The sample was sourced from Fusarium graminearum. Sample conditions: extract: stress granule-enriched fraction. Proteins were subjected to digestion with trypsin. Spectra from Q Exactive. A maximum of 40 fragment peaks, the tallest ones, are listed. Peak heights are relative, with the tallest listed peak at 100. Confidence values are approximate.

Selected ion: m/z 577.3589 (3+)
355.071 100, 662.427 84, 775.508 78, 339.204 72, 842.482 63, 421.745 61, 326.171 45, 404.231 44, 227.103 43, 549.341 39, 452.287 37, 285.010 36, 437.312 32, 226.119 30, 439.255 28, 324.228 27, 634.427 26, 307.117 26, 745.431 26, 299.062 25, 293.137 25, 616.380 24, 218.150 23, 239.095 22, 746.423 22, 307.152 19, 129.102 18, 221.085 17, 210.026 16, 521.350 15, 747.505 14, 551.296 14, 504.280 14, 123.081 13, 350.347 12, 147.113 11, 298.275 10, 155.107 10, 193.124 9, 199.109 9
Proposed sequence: IPQLPLIIPEVIWAK
Posterior probability: 0.99
Other possibilities: nothing close
PTMs: none; Molecular formula: C86H140N18O19; Monoisotopic mass: 1729.0542 Da; Mass error: +0.4 ppm; Explained intensity: 67%; Backbone bonds with an ion: 11 of 14; Protein: ABC1 atypical kinase-like domain-containing protein (FUG_LOCUS179085, A0A4E9DGI8); Residues whose order the peaks leave open: I1-Q3, V11-I12
Annotation:
355.071 100 ?, 662.427 84 b6, 775.508 78 b7, 339.204 72 b3, 842.482 63 y7, 421.745 61 y7(2+), 326.171 45 int PEV, 404.231 44 y3, 227.103 43 int PE, 549.341 39 b5, 452.287 37 b4, 285.010 36 ?, 437.312 32 int LPLI, 226.119 30 int PQ, 439.255 28 int IPEV, 324.228 27 int LPL, 634.427 26 a6, 307.117 26 ?, 745.431 26 y6, 299.062 25 ?, 293.137 25 ?, 616.380 24 y5, 218.150 23 y2, 239.095 22 ?, 746.423 22 ?, 307.152 19 ?, 129.102 18 y1-H2O, 221.085 17 ?, 210.026 16 ?, 521.350 15 a5, 747.505 14 ?, 551.296 14 ?, 504.280 14 ?, 123.081 13 ?, 350.347 12 ?, 147.113 11 y1, 298.275 10 ?, 155.107 10 ?, 193.124 9 ?, 199.109 9 int PE-CO